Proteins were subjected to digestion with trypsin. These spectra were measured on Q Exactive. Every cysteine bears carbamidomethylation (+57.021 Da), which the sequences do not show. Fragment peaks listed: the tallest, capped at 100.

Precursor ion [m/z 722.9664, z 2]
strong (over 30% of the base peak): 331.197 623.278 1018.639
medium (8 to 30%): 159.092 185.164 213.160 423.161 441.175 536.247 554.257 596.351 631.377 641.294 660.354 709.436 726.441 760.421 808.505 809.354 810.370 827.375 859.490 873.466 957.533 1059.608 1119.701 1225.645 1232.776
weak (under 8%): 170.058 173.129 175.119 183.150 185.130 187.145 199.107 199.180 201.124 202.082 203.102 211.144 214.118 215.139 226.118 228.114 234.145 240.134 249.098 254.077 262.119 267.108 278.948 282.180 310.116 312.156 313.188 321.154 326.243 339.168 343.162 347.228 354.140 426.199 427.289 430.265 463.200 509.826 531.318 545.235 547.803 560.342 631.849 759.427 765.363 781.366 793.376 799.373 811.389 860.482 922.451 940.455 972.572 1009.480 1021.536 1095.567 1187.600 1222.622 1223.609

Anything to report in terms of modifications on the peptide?
No modifications to list.

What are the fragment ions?
175.119 y1+ +R
596.351 y5+
709.436 y6+ +L
808.505 y7+ +V
1018.639 y9+ +PI
509.826 y9++
1119.701 y10+ +T
560.342 y10++
1232.776 y11+ +L
213.160 b2+ +IV
326.243 b3+ +L
427.289 b4+ +T
185.164 a2+

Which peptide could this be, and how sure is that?
1. IVLTPIVLPNLPR (near certain)

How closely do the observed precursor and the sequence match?
Since the calculated m/z is 722.9661, the error works out to +0.4 ppm.

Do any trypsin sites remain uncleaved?
No.